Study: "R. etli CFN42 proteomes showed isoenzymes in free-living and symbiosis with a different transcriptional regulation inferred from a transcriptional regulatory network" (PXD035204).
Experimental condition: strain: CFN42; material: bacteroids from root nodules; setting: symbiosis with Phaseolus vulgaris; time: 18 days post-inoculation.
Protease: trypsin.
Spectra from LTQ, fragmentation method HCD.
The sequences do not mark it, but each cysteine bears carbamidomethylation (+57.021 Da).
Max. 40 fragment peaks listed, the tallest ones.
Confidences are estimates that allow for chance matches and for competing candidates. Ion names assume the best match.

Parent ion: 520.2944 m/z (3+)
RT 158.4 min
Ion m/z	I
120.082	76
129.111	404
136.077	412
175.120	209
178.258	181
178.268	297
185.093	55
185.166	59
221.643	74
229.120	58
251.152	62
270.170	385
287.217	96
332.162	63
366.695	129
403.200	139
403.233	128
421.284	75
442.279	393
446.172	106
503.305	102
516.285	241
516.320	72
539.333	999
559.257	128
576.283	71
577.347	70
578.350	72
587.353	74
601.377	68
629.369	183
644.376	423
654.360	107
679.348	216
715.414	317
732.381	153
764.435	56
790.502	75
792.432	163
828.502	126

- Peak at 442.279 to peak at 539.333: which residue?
  The difference is 97.054, which corresponds to proline (P), residue mass 97.053.

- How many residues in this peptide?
  The peptide has 14 residues.

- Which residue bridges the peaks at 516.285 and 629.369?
  The difference is 113.084, which corresponds to leucine or isoleucine (L/I), residue mass 113.084.

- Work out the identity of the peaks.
  y1+ +R (175.12), y4+ +PLG (442.28), y4++ (221.64), y5+ +P (539.33), y5++ (270.17), y6+ +D (654.36), b5+ (516.29), b6+ +L (629.37), b7+ +Y (792.43), a6+ (601.38), a7+ (764.44), internal ID (229.12), internal PAY (332.16), internal PAYA (403.20), internal PAYALY (679.35), imm(Y) (136.08)

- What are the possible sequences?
  IPAYALYIDPPLGR
Posterior probability: 99%

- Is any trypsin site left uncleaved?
  No missed sites.